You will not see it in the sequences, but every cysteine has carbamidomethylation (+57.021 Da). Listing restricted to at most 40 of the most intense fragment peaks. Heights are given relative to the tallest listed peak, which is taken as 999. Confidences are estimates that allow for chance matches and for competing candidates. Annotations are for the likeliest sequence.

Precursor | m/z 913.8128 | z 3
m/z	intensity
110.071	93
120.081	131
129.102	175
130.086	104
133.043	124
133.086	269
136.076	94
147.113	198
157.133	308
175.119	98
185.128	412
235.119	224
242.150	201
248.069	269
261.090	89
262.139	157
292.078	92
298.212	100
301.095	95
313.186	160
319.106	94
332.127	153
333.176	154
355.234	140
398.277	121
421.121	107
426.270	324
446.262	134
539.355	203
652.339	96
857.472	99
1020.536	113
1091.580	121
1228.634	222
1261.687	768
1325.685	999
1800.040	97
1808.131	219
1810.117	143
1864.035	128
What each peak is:
* 147.11 = y1
* 262.14 = y2
* 333.18 = y3
* 446.26 = y4
* 1020.54 = y10
* 1091.58 = y11
* 1228.63 = y12
* 1325.69 = y13
* 1864.04 = y19
* 185.13 = b2
* 129.10 = y1-H2O
* 130.09 = y1-NH3
* 857.47 = y9-CH4SO
* 1261.69 = y13-CH4SO
* 1800.04 = y19-CH4SO
* 157.13 = a2
* 235.12 = internal PH
* 242.15 = internal ALG
* 248.07 = internal SC
* 261.09 = internal ME
* 292.08 = internal CM
* 298.21 = internal ALL
* 301.10 = internal ASC-H2O
* 313.19 = internal ALGA
* 319.11 = internal ASC
* 332.13 = internal MEA
* 355.23 = internal LGAL
* 421.12 = internal CME
* 110.07 = immonium H
* 133.04 = immonium C(cam)
Top candidate: IASCMEALGALLALPHAVAASM[Oxidation]VLADK [90%]
Formula: C119H203N31O36S3
Theoretical neutral mass: 2738.4169 Da
Mass error: -0.1 ppm
Matched intensity: 78%
Bond coverage: 10 of 26
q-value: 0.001
Measured neutral mass: 2738.417 Da
Residues whose order the peaks leave open: I1-A2, S3-L8, G9-L14, V18-V23

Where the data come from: Species listed for the study: Spodoptera frugiperda and Trichoplusia ni. Conditions of this sample: strain: Sf21; material: cells; extract: tryptic peptides, high pH reversed-phase prefractionated; method: MaxQuant Andromeda peak list, HCD FTMS. Digestion protease: trypsin. Fragment peaks have been charge-reduced to 1+ wherever their charge could be determined.